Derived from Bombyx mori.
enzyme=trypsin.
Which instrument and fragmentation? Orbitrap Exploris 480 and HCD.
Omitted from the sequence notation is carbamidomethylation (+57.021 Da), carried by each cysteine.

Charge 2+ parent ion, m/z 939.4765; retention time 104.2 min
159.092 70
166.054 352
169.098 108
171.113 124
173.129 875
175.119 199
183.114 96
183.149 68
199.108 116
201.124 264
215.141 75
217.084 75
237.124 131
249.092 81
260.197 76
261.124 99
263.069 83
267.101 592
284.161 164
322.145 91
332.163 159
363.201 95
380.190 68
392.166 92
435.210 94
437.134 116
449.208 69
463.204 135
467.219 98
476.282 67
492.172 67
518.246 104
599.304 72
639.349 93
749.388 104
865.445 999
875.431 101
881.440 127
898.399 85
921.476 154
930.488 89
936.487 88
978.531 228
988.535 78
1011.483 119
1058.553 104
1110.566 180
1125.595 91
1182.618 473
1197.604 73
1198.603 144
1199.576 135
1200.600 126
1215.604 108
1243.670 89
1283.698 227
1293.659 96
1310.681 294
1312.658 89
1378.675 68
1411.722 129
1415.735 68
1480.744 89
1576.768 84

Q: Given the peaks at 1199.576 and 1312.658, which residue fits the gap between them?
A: The observed gap, 113.082, agrees with the residue mass of leucine or isoleucine (L/I), 113.084.

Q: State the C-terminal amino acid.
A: Methionine, symbol M.

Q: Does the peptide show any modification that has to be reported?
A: Yes. What should be reported: oxidation on M17.

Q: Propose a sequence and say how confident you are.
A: LSTPTYGDLNHLVSLTM(ox)
Reliability: 90%

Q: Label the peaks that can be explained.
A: y1 166.054 | a2 173.129 | b2-H2O 183.114 | b2 201.124 | y2-H2O 249.092 | y2 267.101 | b3-H2O 284.161 | y3 380.190 | y4-H2O 449.208 | y4 467.219 | y11-H2O++ 599.304 | y8 930.488 | y11-H2O 1197.604 | b11 1199.576 | y11 1215.604 | b12 1312.658 | y12 1378.675 | b13 1411.722 | b14-H2O 1480.744 | y14 1576.768

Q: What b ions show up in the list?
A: b2, b11, b12 and b13.

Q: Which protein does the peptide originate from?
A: Tubulin beta chain (bmtub1, Q8T8B3), residues 217 to 233; number of other genes with the same peptide: 2.

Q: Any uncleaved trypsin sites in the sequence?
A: There are none.

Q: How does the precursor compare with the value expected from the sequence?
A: The m/z calculates to 939.4693, so the error is +7.7 ppm.